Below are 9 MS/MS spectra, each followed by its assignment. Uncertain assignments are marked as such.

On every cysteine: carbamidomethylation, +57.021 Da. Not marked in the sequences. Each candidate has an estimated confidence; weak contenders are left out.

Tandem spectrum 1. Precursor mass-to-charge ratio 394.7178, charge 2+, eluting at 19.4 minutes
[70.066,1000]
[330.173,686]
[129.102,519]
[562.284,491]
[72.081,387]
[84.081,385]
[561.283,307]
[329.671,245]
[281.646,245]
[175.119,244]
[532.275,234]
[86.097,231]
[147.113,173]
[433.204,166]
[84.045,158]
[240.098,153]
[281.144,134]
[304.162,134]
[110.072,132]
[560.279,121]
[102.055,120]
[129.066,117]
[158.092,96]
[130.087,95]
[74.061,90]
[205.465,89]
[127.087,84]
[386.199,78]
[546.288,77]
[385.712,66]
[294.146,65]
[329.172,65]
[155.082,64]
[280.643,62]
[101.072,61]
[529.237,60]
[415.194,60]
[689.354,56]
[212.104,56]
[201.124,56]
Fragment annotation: no ion series assigned
Top hit: no confident match

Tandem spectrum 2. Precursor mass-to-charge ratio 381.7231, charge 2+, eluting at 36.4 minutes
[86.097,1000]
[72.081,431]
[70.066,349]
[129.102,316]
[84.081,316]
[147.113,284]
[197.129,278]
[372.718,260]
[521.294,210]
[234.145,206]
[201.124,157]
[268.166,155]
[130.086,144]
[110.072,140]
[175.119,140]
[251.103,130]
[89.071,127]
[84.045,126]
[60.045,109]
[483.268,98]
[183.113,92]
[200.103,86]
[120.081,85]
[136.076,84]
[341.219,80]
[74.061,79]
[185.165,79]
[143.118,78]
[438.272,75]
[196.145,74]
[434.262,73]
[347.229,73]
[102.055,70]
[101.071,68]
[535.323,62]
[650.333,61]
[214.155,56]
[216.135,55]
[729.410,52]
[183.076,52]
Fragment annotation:
- 86.097: imm(L/I)
- 129.102: y1-H2O
- 84.081: imm(K-NH3)
- 147.113: y1
- 372.718: precursor-H2O^2+
- 521.294: y5
- 234.145: y2
- 130.086: y1-NH3
- 84.045: imm(Q-NH3)
- 60.045: imm(S)
- 434.262: y4
- 347.229: y3
- 101.071: a1
- 214.155: a2
- 216.135: y2-H2O
Top hit: QLSSLSK (high)

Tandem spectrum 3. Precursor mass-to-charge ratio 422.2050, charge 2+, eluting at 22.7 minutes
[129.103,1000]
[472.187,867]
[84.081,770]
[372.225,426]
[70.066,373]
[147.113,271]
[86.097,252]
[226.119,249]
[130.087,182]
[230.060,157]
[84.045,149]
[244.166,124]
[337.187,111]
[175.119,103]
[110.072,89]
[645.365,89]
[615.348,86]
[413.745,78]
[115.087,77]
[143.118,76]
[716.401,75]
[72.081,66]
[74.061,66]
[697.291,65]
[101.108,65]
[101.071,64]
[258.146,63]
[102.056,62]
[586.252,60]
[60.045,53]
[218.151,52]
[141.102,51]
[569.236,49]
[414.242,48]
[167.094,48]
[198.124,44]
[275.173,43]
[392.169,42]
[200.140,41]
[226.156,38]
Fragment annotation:
- 129.103: y1-H2O
- 472.187: b5
- 84.081: imm(K-NH3)
- 372.225: y4
- 70.066: imm(P)
- 147.113: y1
- 226.119: internal-PGA
- 130.087: y1-NH3
- 84.045: imm(E-H2O)
- 697.291: b8
- 101.108: imm(K)
- 258.146: y3-NH3
- 102.056: imm(E)
- 218.151: y2
- 569.236: b6
- 275.173: y3
- 200.140: y2-H2O
Top hit: GMPGEPGAK (low)

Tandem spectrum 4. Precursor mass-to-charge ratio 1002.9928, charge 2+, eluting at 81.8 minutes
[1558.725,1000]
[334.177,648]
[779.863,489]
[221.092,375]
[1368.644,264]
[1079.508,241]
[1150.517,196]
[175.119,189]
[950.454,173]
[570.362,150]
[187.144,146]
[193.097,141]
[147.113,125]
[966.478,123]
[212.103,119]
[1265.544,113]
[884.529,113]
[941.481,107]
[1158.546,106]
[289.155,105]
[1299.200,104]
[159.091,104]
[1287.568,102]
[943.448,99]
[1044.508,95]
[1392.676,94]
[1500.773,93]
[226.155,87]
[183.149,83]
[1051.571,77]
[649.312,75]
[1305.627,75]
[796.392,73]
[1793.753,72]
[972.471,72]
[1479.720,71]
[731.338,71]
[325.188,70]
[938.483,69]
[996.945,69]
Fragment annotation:
- 334.177: b3
- 147.113: y1
- 796.392: y6
Top hit: YIGFETVNGDIFICTQK (very low); or RIEPAEELNSNDM[Oxidation]KTNK (very low)

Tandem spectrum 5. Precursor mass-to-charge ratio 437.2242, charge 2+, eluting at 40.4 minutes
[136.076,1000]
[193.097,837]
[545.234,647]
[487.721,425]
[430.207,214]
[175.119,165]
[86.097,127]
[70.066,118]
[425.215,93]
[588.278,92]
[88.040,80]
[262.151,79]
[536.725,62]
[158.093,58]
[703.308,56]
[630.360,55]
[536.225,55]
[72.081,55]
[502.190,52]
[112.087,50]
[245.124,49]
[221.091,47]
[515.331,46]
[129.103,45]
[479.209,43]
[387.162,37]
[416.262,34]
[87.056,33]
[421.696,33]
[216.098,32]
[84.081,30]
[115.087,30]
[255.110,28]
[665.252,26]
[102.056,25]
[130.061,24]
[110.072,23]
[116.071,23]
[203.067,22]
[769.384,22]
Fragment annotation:
- 175.119: y1
- 86.097: imm(L/I)
- 88.040: imm(D)
- 158.093: y1-NH3
- 630.360: y5
- 72.081: imm(V)
- 112.087: imm(R-NH3)
- 515.331: y4
- 416.262: y3
- 87.056: a1
- 216.098: a2
- 102.056: imm(E)
Top hit: NEDVQLR (moderate)

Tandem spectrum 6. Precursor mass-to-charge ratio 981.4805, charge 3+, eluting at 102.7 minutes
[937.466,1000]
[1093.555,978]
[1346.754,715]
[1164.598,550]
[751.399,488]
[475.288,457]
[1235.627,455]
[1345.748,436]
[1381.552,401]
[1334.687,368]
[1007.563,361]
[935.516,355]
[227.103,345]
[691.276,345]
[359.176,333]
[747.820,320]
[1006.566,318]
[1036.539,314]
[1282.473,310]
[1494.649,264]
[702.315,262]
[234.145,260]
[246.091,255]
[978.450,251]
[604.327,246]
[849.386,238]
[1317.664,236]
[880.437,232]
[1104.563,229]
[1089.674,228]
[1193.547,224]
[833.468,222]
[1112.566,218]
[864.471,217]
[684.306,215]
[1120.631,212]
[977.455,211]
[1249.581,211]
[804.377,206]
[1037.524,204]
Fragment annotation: no ion series assigned
Top hit: unknown

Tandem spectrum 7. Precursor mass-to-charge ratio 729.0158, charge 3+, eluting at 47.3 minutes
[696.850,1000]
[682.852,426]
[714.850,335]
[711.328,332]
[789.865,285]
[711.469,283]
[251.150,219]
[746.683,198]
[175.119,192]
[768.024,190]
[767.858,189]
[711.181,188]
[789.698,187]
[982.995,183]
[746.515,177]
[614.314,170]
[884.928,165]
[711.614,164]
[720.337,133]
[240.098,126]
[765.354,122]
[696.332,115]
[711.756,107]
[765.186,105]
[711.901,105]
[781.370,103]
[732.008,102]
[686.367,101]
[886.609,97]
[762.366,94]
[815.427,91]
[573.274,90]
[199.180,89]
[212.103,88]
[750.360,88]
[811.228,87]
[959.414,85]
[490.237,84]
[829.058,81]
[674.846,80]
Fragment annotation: no ion series assigned
Top hit: unassigned

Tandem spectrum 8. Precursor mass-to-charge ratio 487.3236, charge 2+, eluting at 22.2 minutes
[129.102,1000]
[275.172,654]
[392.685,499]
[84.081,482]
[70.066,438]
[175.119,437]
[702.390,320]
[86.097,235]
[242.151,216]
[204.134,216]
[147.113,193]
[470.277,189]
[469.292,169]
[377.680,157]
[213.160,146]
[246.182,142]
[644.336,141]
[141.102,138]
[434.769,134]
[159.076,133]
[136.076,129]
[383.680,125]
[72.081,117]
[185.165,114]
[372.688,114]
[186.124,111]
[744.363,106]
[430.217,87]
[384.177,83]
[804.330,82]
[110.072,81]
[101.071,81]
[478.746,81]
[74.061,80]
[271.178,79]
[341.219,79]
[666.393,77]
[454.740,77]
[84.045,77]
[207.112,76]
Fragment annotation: no ion series assigned
Top hit: not identified

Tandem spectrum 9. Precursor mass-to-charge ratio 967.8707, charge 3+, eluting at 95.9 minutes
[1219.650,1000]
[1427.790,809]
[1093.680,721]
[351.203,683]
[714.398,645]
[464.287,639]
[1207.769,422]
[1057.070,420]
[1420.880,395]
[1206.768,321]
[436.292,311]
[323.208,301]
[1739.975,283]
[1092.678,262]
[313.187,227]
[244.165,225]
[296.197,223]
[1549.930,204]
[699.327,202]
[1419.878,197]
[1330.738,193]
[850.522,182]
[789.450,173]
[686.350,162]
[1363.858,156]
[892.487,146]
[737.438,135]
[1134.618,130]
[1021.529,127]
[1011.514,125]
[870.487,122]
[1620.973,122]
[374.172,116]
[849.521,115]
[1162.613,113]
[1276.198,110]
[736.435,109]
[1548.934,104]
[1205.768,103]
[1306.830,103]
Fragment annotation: no ion series assigned
Top hit: unknown

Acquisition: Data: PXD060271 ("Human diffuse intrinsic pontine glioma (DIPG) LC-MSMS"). Species sampled: Homo sapiens. The sample was digested using trypsin. Instrument: Q Exactive HF (fragmentation by HCD).